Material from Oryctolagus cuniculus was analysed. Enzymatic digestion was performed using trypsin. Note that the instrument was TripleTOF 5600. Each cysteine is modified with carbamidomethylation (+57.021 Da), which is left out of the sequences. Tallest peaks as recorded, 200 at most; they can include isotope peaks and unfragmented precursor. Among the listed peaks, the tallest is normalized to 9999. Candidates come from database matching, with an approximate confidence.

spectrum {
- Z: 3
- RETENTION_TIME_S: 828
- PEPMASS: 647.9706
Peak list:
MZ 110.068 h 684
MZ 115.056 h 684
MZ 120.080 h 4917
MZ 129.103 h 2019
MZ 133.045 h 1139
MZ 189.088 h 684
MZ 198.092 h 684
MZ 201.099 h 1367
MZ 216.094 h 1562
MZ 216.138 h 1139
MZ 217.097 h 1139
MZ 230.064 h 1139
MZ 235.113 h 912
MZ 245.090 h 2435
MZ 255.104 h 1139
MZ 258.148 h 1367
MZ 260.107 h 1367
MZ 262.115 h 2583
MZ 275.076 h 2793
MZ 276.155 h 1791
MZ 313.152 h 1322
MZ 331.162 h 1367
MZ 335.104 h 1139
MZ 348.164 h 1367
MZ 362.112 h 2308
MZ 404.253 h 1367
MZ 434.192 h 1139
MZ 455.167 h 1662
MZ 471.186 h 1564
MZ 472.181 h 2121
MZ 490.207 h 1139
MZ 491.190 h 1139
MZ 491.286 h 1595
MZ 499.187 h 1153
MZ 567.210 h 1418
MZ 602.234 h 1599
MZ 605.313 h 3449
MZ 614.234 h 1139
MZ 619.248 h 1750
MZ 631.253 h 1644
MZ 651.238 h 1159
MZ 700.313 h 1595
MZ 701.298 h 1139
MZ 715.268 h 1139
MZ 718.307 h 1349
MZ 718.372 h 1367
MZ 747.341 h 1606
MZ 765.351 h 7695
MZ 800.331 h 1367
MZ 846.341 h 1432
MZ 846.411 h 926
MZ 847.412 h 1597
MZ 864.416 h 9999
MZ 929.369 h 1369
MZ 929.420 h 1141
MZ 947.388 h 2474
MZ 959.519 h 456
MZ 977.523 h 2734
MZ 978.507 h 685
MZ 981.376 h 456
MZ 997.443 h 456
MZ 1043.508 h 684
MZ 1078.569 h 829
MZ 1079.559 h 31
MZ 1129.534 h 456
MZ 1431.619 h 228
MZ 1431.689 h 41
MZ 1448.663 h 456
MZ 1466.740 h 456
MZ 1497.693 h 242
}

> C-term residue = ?
K, that is, lysine.

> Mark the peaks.
276.155 is y2 | 404.253 is y3 | 491.286 is y4 | 605.313 is y5 | 765.351 is y6 | 864.416 is y7 | 977.523 is y8 | 1078.569 is y9 | 262.115 is b2 | 129.103 is y1-H2O | 258.148 is y2-H2O | 747.341 is y6-H2O | 846.411 is y7-H2O | 847.412 is y7-NH3 | 1448.663 is y13-NH3 | 245.090 is b2-NH3 | 631.253 is b6-H2O | 846.341 is b8-H2O | 947.388 is b9-H2O | 260.107 is internal VC | 362.112 is internal CNS | 490.207 is internal CNSK | 120.080 is F immonium

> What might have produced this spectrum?
  FNSQGDTNTIVCNSKEK (99%)

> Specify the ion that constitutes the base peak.
You are looking at y7 at m/z 864.416, which corresponds to the last 7 residues (VCNSKEK), charge 1+.